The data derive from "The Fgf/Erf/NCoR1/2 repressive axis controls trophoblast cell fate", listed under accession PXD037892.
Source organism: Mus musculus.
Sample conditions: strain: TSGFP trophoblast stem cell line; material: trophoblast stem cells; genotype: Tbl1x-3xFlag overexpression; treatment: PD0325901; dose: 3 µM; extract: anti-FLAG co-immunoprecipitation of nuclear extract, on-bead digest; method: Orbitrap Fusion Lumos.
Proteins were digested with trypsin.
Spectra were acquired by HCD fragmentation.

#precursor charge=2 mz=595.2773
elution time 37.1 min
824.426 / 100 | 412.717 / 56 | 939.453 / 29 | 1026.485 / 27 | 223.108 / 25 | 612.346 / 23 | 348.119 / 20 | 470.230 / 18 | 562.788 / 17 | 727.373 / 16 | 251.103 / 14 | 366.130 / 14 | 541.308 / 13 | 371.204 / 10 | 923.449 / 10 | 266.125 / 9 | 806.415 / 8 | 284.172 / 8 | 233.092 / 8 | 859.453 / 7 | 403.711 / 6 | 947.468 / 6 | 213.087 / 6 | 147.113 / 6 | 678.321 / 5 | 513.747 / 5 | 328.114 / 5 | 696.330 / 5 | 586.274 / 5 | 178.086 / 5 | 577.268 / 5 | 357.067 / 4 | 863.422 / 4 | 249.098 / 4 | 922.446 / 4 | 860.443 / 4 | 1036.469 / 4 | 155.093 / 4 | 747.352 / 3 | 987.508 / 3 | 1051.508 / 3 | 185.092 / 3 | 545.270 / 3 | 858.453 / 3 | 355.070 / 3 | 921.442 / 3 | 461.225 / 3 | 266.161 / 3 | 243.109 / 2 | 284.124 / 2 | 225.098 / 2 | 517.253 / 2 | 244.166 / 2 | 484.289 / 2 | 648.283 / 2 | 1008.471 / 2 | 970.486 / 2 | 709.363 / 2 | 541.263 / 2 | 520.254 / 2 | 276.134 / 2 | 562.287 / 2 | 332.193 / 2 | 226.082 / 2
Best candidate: YSDPDAGLSHK, near certain
Modified residues: none; Precursor error: -0.9 ppm; From protein: Probable helicase senataxin (Setx, A2AKX3); Protein positions: 2594-2604; Organism: Mus musculus
Annotation:
824.426 / 100 <y8> | 412.717 / 56 <y8++> | 939.453 / 29 <y9> | 1026.485 / 27 <y10> | 223.108 / 25 <a2> | 612.346 / 23 <y6> | 348.119 / 20 <b3-H2O> | 470.230 / 18 <y9++> | 562.788 / 17 <n/a> | 727.373 / 16 <y7> | 251.103 / 14 <b2> | 366.130 / 14 <b3> | 541.308 / 13 <y5> | 371.204 / 10 <y3> | 923.449 / 10 <n/a> | 266.125 / 9 <n/a> | 806.415 / 8 <y8-H2O> | 284.172 / 8 <y2> | 233.092 / 8 <b2-H2O> | 859.453 / 7 <n/a> | 403.711 / 6 <y8-H2O++> | 947.468 / 6 <n/a> | 213.087 / 6 <DP internal> | 147.113 / 6 <y1> | 678.321 / 5 <n/a> | 513.747 / 5 <y10++> | 328.114 / 5 <DPD internal> | 696.330 / 5 <n/a> | 586.274 / 5 <precursor-H2O++> | 178.086 / 5 <n/a> | 577.268 / 5 <n/a> | 357.067 / 4 <n/a> | 863.422 / 4 <n/a> | 249.098 / 4 <n/a> | 922.446 / 4 <n/a> | 860.443 / 4 <n/a> | 1036.469 / 4 <n/a> | 155.093 / 4 <n/a> | 747.352 / 3 <n/a> | 987.508 / 3 <n/a> | 1051.508 / 3 <n/a> | 185.092 / 3 <DP-CO internal> | 545.270 / 3 <n/a> | 858.453 / 3 <n/a> | 355.070 / 3 <n/a> | 921.442 / 3 <y9-H2O> | 461.225 / 3 <y9-H2O++> | 266.161 / 3 <y2-H2O> | 243.109 / 2 <n/a> | 284.124 / 2 <PDA internal> | 225.098 / 2 <SH internal> | 517.253 / 2 <n/a> | 244.166 / 2 <n/a> | 484.289 / 2 <y4> | 648.283 / 2 <n/a> | 1008.471 / 2 <y10-H2O> | 970.486 / 2 <n/a> | 709.363 / 2 <y7-H2O> | 541.263 / 2 <PDAGLS internal> | 520.254 / 2 <n/a> | 276.134 / 2 <n/a> | 562.287 / 2 <n/a> | 332.193 / 2 <n/a> | 226.082 / 2 <n/a>